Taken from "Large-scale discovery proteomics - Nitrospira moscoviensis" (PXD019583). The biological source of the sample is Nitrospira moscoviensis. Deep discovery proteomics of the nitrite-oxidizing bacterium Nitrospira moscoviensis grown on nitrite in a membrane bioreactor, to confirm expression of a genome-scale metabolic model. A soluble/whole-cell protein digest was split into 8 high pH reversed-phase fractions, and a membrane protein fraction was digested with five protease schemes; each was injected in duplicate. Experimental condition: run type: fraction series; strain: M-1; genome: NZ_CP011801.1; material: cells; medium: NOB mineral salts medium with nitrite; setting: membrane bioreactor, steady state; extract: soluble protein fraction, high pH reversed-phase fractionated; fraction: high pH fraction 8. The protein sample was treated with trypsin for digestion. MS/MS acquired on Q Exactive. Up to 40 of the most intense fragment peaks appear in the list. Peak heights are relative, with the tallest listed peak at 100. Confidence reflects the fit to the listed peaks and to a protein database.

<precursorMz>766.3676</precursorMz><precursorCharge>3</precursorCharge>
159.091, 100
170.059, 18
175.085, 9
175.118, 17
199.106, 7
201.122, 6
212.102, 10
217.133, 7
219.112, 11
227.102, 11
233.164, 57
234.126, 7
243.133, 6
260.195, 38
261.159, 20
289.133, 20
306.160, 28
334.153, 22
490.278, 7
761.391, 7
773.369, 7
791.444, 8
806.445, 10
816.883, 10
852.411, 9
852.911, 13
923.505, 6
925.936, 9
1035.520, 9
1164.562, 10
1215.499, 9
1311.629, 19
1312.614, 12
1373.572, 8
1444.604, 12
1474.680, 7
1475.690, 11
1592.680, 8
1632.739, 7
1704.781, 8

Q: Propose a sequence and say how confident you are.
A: LFWFASAYFENDRFQDLK
Assignment confidence: 0.99

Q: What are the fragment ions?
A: 159.091 immonium W; 219.112 FA internal; 233.164 a2; 260.195 y2; 261.159 b2; 306.160 FW-CO internal; 334.153 FW internal; 773.369 y12 2+; 806.445 y6; 816.883 y13 2+; 925.936 y15 2+; 1035.520 y8; 1164.562 y9; 1311.629 y10; 1474.680 y11; 1475.690 y11 isotope